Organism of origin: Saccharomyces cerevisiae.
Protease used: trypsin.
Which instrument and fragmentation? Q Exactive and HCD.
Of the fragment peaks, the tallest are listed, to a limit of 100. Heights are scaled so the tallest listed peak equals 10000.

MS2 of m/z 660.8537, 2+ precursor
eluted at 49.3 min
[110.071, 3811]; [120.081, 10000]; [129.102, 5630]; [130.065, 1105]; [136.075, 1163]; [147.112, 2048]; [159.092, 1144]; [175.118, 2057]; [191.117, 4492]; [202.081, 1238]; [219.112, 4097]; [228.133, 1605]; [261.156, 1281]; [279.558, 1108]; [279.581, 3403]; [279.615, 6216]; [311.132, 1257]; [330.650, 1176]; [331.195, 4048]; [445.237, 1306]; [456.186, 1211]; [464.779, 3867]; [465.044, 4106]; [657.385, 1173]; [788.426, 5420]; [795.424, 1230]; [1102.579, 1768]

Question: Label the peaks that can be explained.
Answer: 147.112 [y1+], 331.195 [y3+], 445.237 [y4+], 657.385 [y6+], 788.426 [y7+], 1102.579 [y10+], 219.112 [b2+], 129.102 [y1-H2O+], 191.117 [a2+], 202.081 [int. SN], 228.133 [int. NL], 120.081 [imm. F]

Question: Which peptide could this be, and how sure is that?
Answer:
1) FASNLMVINPSK (0.99)